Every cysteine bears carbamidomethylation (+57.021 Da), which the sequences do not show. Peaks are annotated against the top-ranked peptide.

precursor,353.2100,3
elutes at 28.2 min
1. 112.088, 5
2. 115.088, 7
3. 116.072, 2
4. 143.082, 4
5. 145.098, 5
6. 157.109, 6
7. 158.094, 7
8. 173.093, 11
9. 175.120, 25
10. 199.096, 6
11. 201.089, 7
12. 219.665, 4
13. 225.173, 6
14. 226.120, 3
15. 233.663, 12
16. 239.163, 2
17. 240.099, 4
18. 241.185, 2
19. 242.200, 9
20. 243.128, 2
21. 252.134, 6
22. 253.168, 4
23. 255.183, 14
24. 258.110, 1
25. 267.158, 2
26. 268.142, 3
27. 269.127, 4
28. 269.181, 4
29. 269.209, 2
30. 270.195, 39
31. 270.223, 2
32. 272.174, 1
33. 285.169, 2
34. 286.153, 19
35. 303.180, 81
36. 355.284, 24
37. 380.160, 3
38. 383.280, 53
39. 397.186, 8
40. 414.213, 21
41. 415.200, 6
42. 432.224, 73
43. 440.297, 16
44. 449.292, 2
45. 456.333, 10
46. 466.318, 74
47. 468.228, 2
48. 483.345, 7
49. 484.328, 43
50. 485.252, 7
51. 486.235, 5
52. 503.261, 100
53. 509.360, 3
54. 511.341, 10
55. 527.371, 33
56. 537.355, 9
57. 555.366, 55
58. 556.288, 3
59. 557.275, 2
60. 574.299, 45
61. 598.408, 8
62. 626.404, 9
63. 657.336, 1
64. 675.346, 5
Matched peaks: 175.12: y1, 303.18: y2, 432.22: y3, 503.26: y4, 252.13: y4²⁺, 574.30: y5, 675.35: y6, 270.20: b2, 383.28: b3, 484.33: b4, 555.37: b5, 626.40: b6, 157.11: y1-H2O, 158.09: y1-NH3, 285.17: y2-H2O, 286.15: y2-NH3, 414.21: y3-H2O, 415.20: y3-NH3, 485.25: y4-H2O, 486.24: y4-NH3, 243.13: y4-H2O²⁺, 556.29: y5-H2O, 557.28: y5-NH3, 657.34: y6-H2O, 253.17: b2-NH3, 466.32: b4-H2O, 233.66: b4-H2O²⁺, 537.36: b5-H2O, 269.18: b5-H2O²⁺, 242.20: a2, 355.28: a3, 456.33: a4, 527.37: a5, 598.41: a6, 115.09: AA-CO internal, 143.08: AA internal, 145.10: TA-CO internal, 173.09: TA internal, 201.09: AE internal, 240.10: EQ-H2O internal, 258.11: EQ internal, 112.09: immonium R-NH3
Peptide: RLLTAAEQR, probability 0.99
Modifications: none
Formula: C44H80N16O14
Calculated mass: 1056.6040 Da
Precursor error: +3.9 ppm
Matched intensity: 89%
Cleavages seen: 7 of 8
Protein's organism: Homo sapiens
Neutral mass: 1056.608 Da

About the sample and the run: The biological material was derived from Homo sapiens. Peptides were fragmented with HCD.